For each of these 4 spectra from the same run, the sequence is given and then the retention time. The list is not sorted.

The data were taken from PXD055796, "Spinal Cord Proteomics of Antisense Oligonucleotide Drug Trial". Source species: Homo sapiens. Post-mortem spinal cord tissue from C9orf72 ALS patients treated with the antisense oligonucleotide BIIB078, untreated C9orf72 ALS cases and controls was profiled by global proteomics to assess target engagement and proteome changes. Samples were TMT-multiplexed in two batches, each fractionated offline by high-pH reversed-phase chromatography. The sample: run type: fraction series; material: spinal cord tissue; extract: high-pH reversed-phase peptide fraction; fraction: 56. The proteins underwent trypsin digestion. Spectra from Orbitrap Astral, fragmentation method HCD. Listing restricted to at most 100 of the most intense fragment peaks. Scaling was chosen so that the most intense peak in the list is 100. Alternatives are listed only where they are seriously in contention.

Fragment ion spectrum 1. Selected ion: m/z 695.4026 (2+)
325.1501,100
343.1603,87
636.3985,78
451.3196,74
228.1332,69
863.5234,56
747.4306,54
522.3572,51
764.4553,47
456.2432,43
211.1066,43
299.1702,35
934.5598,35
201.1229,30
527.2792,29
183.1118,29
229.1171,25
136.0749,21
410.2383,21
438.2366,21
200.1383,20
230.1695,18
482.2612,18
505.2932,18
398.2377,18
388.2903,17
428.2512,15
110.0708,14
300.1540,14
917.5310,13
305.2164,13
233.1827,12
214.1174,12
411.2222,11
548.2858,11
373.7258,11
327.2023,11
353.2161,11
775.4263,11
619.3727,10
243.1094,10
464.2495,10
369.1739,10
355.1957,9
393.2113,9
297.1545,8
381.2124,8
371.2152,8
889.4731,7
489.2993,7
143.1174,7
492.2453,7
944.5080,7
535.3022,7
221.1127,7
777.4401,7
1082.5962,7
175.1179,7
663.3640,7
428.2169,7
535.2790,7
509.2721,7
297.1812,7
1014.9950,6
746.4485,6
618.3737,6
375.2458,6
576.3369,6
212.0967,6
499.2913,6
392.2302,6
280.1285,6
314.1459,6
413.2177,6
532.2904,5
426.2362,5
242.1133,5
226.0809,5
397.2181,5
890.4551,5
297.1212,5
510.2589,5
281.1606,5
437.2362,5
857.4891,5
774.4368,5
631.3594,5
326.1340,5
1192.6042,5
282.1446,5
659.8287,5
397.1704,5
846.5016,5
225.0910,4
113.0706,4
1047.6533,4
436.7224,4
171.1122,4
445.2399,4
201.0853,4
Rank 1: EVNLAVQNAK(+304.21)
Probability: 99%
Also possible: none close
Fragment annotation: 143.1174 internal-AV-CO, 171.1122 internal-AV, 200.1383 internal-NL-CO, 201.1229 a2, 211.1066 b2-H2O, 214.1174 internal-VN, 228.1332 internal-NL, 229.1171 b2, 243.1094 internal-QN, 299.1702 internal-NLA, 314.1459 internal-QNA, 325.1501 b3-H2O, 326.1340 b3-NH3, 327.2023 internal-VNL, 343.1603 b3, 398.2377 internal-VNLA, 428.2512 a4, 438.2366 b4-H2O, 451.3196 y1, 456.2432 b4, 509.2721 b5-H2O, 510.2589 b5-NH3, 522.3572 y2, 527.2792 b5, 619.3727 y3-NH3, 636.3985 y3, 746.4485 y4-H2O, 747.4306 y4-NH3, 764.4553 y4, 846.5016 y5-NH3, 863.5234 y5, 917.5310 y6-NH3, 934.5598 y6, 1047.6533 y7
tR = 3.0 min

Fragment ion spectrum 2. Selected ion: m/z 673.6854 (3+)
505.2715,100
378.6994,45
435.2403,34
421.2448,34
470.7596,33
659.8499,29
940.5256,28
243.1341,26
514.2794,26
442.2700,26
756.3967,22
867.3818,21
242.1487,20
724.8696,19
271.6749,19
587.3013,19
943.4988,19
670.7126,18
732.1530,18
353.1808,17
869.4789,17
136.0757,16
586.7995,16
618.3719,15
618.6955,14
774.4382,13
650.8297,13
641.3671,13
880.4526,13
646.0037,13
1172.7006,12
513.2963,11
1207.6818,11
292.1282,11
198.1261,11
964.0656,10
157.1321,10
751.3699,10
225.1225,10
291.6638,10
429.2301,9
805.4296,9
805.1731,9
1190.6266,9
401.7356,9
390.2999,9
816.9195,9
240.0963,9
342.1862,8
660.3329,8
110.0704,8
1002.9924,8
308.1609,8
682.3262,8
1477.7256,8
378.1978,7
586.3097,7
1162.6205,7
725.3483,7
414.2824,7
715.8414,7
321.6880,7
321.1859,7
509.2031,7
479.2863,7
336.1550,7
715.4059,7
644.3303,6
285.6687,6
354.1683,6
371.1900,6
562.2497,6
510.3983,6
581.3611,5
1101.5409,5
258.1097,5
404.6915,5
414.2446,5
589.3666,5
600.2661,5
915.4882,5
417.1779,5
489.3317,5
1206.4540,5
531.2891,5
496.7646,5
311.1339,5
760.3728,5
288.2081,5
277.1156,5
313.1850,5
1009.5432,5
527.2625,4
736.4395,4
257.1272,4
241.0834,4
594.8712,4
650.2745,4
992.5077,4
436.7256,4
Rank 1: (+304.21)-HQADIASYQEAIQQL
Probability: 99%
Also possible: none close
Fragment annotation: 110.0704 immonium H, 136.0757 immonium Y, 240.0963 internal-QE-H2O, 242.1487 y2-H2O, 243.1341 y2-NH3, 258.1097 internal-QE, 285.6687 b2(2+), 292.1282 internal-YQ, 313.1850 internal-AIQ, 321.1859 b3(2+), 371.1900 y3-NH3, 378.6994 b4(2+), 414.2824 a1, 435.2403 b5(2+), 442.2700 b1, 470.7596 b6(2+), 505.2715 b7-H2O(2+), 514.2794 b7(2+), 586.7995 b8-H2O(2+), 587.3013 b8-NH3(2+), 641.3671 b3, 650.8297 b9-H2O(2+), 659.8499 b9(2+), 715.8414 b10-NH3(2+), 751.3699 b11-NH3(2+), 756.3967 b4, 869.4789 b5, 880.4526 b13(2+), 940.5256 b6, 992.5077 y8, 1009.5432 b7-H2O, 1162.6205 a8, 1190.6266 b8
tR = 8.8 min

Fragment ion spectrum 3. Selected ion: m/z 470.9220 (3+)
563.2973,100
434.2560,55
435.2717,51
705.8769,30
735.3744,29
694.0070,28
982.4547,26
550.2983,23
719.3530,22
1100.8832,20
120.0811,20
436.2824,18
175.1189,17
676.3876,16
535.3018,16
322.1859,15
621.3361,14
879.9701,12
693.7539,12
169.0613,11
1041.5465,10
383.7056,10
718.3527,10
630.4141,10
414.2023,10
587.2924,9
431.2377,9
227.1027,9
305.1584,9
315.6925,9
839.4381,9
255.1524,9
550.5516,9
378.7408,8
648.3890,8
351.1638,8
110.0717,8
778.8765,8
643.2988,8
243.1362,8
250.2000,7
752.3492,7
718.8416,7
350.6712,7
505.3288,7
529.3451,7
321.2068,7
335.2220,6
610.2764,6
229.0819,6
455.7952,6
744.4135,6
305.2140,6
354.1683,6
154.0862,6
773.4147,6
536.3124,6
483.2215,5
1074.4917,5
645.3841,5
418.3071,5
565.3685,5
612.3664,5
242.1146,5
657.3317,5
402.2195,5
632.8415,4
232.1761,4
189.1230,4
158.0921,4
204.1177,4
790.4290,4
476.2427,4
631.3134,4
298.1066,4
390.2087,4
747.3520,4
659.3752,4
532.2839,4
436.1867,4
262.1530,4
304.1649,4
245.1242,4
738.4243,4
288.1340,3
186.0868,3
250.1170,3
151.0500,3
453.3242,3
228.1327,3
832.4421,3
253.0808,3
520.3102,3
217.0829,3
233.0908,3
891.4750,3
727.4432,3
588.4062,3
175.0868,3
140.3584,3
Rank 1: (+304.21)-EELNADLFR
Probability: 99%
Also possible: none close
Fragment annotation: 120.0811 immonium F, 158.0921 y1-NH3, 175.1189 y1, 186.0868 internal-NA, 228.1327 internal-LN, 243.1362 internal-EL, 305.1584 y2-NH3, 305.2140 whole tag, 322.1859 y2, 434.2560 b1, 435.2717 y3, 532.2839 y4-H2O, 535.3018 a2, 550.2983 y4, 563.2973 b2, 621.3361 y5, 648.3890 a3, 676.3876 b3, 705.8769 precursor(2+), 718.3527 y6-NH3, 735.3744 y6, 790.4290 b4
tR = 7.4 min

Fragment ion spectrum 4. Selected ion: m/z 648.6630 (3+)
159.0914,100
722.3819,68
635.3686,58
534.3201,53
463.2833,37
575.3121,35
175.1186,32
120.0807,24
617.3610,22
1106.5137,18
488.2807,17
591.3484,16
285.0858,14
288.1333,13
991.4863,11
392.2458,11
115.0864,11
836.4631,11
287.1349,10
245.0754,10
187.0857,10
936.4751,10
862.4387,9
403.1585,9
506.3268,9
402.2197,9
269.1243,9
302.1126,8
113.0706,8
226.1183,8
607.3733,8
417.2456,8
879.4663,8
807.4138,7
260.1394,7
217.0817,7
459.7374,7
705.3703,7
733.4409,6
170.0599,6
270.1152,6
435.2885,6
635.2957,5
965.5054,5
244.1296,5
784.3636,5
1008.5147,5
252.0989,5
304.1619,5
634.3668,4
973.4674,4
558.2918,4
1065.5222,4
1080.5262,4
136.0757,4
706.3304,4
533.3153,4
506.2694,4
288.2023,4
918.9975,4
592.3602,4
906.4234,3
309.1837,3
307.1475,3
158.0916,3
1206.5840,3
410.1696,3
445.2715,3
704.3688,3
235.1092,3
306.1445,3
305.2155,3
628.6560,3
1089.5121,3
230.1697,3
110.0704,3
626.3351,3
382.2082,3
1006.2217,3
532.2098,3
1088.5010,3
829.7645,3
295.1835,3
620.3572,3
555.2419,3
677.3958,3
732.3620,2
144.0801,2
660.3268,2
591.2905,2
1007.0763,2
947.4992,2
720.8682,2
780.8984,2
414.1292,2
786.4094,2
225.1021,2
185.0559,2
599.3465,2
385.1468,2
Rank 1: (+304.21)-SAATWDER(+0.98)FSALER
Probability: 90%
Also possible: none close
Fragment annotation: 120.0807 immonium F, 158.0916 y1-NH3, 159.0914 immonium W, 175.1186 y1, 217.0817 internal-DE-CO, 226.1183 internal-AAT-H2O, 235.1092 internal-FS, 244.1296 internal-AAT, 245.0754 internal-DE, 260.1394 internal-TW-CO, 287.1349 y2-NH3, 288.1333 internal-TW, 302.1126 internal-WD, 304.1619 y2, 305.2155 whole tag, 306.1445 internal-FSA, 392.2458 b1, 403.1585 internal-TWD, 417.2456 y3, 435.2885 a2, 445.2715 b2-H2O, 463.2833 b2, 488.2807 y4, 506.3268 a3, 534.3201 b3, 558.2918 y5-NH3, 575.3121 y5, 607.3733 a4, 617.3610 b4-H2O, 635.3686 b4, 704.3688 y6-H2O, 722.3819 y6, 862.4387 y7-NH3, 879.4663 y7, 936.4751 b6, 991.4863 y8-NH3, 1008.5147 y8, 1065.5222 b7, 1106.5137 y9-NH3
tR = 8.8 min